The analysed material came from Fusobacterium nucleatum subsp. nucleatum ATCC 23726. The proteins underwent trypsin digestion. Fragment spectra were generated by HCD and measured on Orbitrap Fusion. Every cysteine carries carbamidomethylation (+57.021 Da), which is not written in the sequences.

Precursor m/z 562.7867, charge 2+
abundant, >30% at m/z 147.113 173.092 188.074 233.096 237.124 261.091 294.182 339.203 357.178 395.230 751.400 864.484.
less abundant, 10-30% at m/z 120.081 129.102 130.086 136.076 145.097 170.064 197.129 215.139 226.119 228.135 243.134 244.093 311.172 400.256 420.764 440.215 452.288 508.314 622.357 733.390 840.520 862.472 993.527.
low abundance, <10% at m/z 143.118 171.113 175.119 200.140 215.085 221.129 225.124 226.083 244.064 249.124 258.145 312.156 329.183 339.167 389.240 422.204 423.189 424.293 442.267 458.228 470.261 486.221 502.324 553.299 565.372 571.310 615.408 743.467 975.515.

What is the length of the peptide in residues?
Residues: 9.

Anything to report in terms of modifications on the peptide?
No modification to report.

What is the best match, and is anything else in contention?
#1 MEIENLTFK	99%

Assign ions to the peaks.
120.081: immonium F
129.102: y1-H2O
130.086: y1-NH3
147.113: y1
233.096: a2
261.091: b2
294.182: y2
311.172: int. NLT-H2O
329.183: int. NLT
339.167: int. IEN-H2O
357.178: int. IEN
395.230: y3
458.228: int. ENLT
470.261: int. IENL
486.221: int. EIEN
508.314: y4
622.357: y5
733.390: y6-H2O
751.400: y6
864.484: y7
975.515: y8-H2O
993.527: y8

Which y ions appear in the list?
y1, y2, y3, y4, y5, y6, y7 and y8.

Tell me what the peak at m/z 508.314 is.
It is y4 at m/z 508.314: the last 4 residues (LTFK), charge 1+.

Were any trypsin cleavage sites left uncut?
None present.